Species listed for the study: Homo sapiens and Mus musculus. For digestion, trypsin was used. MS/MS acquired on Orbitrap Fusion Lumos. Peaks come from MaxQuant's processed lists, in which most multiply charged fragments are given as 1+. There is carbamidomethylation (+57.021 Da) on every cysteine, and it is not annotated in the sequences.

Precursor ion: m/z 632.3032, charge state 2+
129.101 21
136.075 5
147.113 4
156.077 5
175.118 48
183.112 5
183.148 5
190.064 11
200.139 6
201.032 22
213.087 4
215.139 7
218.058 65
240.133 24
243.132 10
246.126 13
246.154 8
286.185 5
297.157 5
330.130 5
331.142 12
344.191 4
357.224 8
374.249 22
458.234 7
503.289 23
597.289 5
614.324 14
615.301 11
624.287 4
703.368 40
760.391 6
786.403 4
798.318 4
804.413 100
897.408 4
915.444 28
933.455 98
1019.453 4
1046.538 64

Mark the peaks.
y1 175.118
y3 374.249
y4 503.289
y6 703.368
y7 804.413
y8 933.455
y9 1046.538
b2 218.058
b3 331.142
y2-17 286.185
y3-17 357.224
y5-18 614.324
y5-17 615.301
y7-18 786.403
y8-18 915.444
a2 190.064
internal-AK 200.139
internal-LE-28 215.139
internal-LE 243.132

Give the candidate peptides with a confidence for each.
* GCLETAEEAKR (confidence 99%)

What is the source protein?
Myosin-9 (Myh9, Q8VDD5, Mus musculus), residues 1378 to 1388.

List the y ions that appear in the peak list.
y1, y3, y4, y6, y7, y8 and y9.

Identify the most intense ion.
Peak at m/z 804.413, assigned y7: the last 7 residues (TAEEAKR), charge 1+.

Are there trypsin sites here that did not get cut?
Count: 1. Location: after K10.